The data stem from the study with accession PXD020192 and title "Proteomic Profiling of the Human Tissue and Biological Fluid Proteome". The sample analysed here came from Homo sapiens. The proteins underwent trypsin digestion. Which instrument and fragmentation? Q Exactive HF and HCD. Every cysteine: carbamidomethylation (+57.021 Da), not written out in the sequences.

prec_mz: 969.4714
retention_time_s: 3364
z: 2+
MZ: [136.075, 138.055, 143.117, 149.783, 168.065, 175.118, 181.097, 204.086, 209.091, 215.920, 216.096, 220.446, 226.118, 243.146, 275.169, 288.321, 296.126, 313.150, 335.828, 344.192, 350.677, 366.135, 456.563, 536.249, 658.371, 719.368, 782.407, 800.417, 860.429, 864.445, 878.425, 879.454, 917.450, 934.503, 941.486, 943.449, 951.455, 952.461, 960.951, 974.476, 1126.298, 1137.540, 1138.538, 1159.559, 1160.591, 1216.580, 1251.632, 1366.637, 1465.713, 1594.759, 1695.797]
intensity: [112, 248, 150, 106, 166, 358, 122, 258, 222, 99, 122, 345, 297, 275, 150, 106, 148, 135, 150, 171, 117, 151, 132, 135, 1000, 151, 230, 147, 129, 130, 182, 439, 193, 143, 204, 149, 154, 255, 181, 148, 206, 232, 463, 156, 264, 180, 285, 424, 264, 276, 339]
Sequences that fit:
1. NKTEVDIYN(+0.98)SDPLICR: low
Ions assigned: y1 175.118 | y5 658.371 | y7 860.429 | y9 1138.538 | y11 1366.637 | y12 1465.713 | y13 1594.759 | y14 1695.797 | b2 243.146 | b3 344.192 | b7 800.417 | b2-NH3 226.118 | b7-H2O 782.407 | precursor-NH3 2+ 960.951 | immonium Y 136.075